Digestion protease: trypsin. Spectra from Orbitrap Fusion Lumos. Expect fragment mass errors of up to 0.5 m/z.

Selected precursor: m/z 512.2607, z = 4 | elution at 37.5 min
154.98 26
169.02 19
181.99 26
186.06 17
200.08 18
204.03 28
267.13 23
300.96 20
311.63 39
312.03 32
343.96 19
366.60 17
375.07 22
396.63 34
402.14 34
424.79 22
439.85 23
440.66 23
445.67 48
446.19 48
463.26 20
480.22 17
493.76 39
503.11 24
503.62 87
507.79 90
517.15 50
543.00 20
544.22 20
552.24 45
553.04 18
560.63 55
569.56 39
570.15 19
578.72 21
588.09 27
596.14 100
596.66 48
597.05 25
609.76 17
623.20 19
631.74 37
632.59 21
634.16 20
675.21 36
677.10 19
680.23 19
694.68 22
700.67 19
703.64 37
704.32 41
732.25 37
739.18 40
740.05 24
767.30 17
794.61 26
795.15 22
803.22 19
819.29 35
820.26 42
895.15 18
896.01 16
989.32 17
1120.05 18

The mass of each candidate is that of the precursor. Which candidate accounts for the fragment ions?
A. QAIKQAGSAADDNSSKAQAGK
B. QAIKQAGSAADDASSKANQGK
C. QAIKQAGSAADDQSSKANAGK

Answer: B
The counts of b and y ions that match are 16 for A, 21 for B and 18 for C.

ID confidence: 99%
Ions assigned: 181.99 [b2-H2O], 186.06 [y2-H2O], 200.08 [b2], 204.03 [y2], 366.60 [y7 2+], 445.67 [y9 2+], 446.19 [y4], 503.62 [y10 2+], 507.79 [p-H2O 4+], 517.15 [y5], 560.63 [y11 2+], 578.72 [b12 2+ or y18 3+], 596.14 [y12 2+], 631.74 [y13 2+], 634.16 [b20 3+ or y20-H2O 3+], 675.21 [y14 2+], 680.23 [b7-NH3], 704.32 [y15 2+], 732.25 [y7], 739.18 [y16 2+], 767.30 [b8-NH3], 803.22 [y17 2+], 819.29 [y8]